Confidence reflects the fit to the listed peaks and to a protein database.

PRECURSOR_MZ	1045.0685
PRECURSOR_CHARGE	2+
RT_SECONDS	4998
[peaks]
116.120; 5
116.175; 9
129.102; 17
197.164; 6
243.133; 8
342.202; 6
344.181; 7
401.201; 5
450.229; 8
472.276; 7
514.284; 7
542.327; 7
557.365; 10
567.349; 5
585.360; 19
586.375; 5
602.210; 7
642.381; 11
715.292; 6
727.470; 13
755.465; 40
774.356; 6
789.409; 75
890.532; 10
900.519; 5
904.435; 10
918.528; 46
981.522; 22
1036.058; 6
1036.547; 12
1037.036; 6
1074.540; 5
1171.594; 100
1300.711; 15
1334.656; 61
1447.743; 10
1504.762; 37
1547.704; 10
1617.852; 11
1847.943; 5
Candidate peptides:
1. KITELGIYPAVDPLESTSR	good, 90%
Modified residues: none; Precursor error: +5.8 ppm; Share of listed intensity explained: 82%; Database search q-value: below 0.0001
Marked peaks:
1171.594 → y11
789.409 → y7
1334.656 → y12
918.528 → b8
755.465 → b7
1504.762 → y14
585.360 → b5
1300.711 → b12
727.470 → a7
1036.547 → precursor-NH3++
1617.852 → y15
642.381 → b6
890.532 → a8
1447.743 → y13
557.365 → a5
904.435 → y8
243.133 → internal EL
450.229 → y4
472.276 → b4
344.181 → internal ITE
1036.058 → precursor-H2O++
401.201 → internal TELG
1074.540 → y10
1847.943 → y17
900.519 → b8-H2O
567.349 → b5-H2O

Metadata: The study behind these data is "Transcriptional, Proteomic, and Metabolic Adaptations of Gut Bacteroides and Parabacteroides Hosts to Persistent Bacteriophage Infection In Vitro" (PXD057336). Proteins were cut into peptides with trypsin. MS instrument: Orbitrap Exploris 480 | fragmentation: HCD.